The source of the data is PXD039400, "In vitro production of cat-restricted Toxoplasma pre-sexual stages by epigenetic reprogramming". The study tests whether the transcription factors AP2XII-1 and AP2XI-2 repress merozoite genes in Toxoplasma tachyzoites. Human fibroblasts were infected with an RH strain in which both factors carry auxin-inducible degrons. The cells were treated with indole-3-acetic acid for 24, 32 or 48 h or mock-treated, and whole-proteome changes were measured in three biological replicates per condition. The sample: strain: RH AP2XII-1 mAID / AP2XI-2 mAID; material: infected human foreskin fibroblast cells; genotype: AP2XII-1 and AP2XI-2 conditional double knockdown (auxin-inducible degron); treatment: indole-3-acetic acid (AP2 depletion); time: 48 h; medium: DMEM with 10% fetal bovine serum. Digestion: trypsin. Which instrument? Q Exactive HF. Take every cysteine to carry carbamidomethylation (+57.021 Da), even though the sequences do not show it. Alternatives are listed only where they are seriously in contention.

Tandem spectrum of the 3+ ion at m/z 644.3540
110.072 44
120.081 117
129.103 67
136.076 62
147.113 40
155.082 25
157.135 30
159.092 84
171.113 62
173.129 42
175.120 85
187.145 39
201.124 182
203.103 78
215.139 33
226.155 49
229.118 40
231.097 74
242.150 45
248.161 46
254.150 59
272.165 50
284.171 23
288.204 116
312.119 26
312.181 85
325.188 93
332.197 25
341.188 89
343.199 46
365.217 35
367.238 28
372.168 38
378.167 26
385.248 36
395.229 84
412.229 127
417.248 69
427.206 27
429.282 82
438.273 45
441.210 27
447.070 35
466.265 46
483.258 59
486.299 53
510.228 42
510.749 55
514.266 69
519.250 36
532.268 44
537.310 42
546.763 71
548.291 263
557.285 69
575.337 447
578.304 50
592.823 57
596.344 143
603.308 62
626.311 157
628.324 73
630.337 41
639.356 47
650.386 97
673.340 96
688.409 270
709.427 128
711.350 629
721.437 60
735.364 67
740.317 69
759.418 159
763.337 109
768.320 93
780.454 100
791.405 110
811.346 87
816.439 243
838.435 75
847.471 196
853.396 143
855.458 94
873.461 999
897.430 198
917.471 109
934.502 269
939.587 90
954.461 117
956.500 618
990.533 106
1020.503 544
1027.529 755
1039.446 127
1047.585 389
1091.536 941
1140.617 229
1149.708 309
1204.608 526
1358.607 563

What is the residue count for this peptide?
It contains 20 residues.

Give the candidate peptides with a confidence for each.
IGATIASLLAM[+15.9949]GGLAYAGHK
P(correct): 0.99

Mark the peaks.
H immonium (110.072); y1-H2O (129.103); Y immonium (136.076); y1 (147.113); b2 (171.113); b3 (242.150); y2 (284.171); b4-H2O (325.188); y3 (341.188); b4 (343.199); internal-IASL (385.248); y4 (412.229); b5-H2O (438.273); y10 2+ (510.749); b7-H2O (596.344); b8-H2O (709.427); y7 (759.418); y8 (816.439); y9 (873.461); y10-CH4SO (956.500); y10 (1020.503); y11-CH4SO (1027.529); y11 (1091.536); y12-CH4SO (1140.617); y12 (1204.608)